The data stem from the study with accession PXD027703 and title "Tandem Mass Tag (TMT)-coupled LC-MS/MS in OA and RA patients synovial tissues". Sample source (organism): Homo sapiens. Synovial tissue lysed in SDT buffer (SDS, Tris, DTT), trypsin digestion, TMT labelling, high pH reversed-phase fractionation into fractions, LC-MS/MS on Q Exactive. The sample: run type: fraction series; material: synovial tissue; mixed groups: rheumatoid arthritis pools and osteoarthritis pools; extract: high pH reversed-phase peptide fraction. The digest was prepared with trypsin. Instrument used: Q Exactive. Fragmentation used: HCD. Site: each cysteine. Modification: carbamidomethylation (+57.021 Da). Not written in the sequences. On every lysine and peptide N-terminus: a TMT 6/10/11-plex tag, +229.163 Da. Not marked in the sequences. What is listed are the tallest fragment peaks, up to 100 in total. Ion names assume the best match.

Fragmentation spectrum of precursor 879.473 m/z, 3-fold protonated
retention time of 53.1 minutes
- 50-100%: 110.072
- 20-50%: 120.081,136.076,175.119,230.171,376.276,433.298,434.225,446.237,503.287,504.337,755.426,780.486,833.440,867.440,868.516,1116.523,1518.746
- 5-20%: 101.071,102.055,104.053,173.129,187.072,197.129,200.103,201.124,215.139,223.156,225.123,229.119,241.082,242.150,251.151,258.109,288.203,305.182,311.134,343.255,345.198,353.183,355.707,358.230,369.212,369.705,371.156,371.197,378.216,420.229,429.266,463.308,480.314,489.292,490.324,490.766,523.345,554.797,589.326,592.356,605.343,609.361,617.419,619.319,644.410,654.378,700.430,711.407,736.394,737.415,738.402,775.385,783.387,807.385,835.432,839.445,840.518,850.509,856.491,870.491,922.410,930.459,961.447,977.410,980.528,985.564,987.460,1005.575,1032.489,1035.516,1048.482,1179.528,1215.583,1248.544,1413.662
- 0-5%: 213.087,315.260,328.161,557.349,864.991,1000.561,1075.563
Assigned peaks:
175.12,y1
446.24,y4
1035.52,y9
1518.75,y14
358.23,b1
429.27,b2
654.38,b4
755.43,b5
868.52,b6
1005.58,b7
503.29,b7(2+)
737.42,b5-18
738.40,b5-17
850.51,b6-18
736.39,b12-17(2+)
840.52,a6
258.11,internal-DAA
371.16,internal-PSGE
101.07,immonium Q
102.06,immonium E
110.07,immonium H
120.08,immonium F
230.17,whole tag
Top hit: QAPQTIHLPSGEILDVFDAAER
Confidence in the match: 99%
Alternative assignments: -
Theoretical neutral mass: 2635.3809 Da
Backbone bonds with an ion: 10 of 21